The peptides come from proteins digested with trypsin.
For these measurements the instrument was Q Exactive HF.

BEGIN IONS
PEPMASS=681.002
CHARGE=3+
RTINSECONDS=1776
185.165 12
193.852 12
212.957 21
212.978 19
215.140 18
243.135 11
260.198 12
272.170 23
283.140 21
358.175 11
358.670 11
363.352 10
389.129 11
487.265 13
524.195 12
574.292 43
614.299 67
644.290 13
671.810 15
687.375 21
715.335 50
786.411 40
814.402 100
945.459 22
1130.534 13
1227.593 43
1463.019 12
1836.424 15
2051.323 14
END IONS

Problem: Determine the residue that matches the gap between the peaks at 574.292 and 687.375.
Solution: Subtraction gives 113.083, which matches the residue mass of leucine or isoleucine (L/I) (113.084).

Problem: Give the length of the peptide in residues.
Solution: A total of 19 residues.

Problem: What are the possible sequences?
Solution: RPSSSEAVPGQEELSSQPR
ID confidence: 99%

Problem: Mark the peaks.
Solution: {"b8": 814.402, "y11++": 614.299, "b7": 715.335, "y5": 574.292, "y11": 1227.593, "a8": 786.411, "y2": 272.170, "y8": 945.459, "internal PGQ": 283.140, "y6": 687.375, "internal EL-CO": 215.140, "b6": 644.290, "y10": 1130.534, "y4": 487.265, "internal EL": 243.135, "b7++": 358.175}